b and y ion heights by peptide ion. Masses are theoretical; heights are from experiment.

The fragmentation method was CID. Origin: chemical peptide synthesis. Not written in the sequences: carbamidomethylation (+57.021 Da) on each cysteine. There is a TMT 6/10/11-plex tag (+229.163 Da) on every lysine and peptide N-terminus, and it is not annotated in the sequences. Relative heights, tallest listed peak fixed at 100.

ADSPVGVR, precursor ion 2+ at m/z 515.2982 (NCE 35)
175.119 16 y1
274.187 1 y2
301.207 7 b1
331.209 2 y3
365.198 2 y7^2
416.234 100 b2
430.277 2 y4
503.266 16 b3
527.330 8 y5
600.319 1 b4
614.362 100 y6
699.387 22 b5
729.389 10 y7
756.409 28 b6
855.477 27 b7

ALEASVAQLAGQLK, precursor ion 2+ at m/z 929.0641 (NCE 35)
301.207 18 b1
376.276 35 y1
414.291 25 b2
489.360 28 y2
543.334 72 b3
614.371 42 b4
617.418 10 y3
657.901 4 y11^2
674.440 59 y4
701.403 71 b5
745.477 59 y5
778.964 1 y13^2
800.472 63 b6
858.561 45 y6
871.509 47 b7
986.620 31 y7
999.567 48 b8
1057.657 100 y8
1112.651 36 b9
1156.725 29 y9
1183.688 33 b10
1240.710 8 b11
1243.757 36 y10
1314.794 45 y11
1368.768 19 b12
1443.837 18 y12
1481.853 15 b13
1556.921 12 y13

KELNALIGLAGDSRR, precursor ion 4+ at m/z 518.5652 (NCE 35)
175.119 11 y1
209.630 39 y3^2
267.143 2 y4^2
294.218 4 b1^2
295.654 2 y5^2
315.514 1 y9^3
331.220 8 y2
358.739 19 b2^2
387.714 2 y7^2
415.281 8 b3^2
416.225 13 y8^2
418.252 5 y3
452.597 1 y13^3
472.302 24 b4^2
495.611 2 y14^3
507.821 58 b5^2
529.309 3 y10^2
533.279 3 y4
564.363 89 b6^2
587.428 3 b1
590.300 13 y5
620.905 34 b7^2
621.849 16 y12^2
633.047 28 b14^3
649.416 100 b8^2
661.338 4 y6
678.391 12 y13^2
705.958 19 b9^2
716.471 1 b2
741.476 8 b10^2
742.913 6 y14^2
769.987 3 b11^2
827.501 51 b12^2
831.443 2 y8
871.017 4 b13^2
1014.635 1 b5
1127.719 2 b6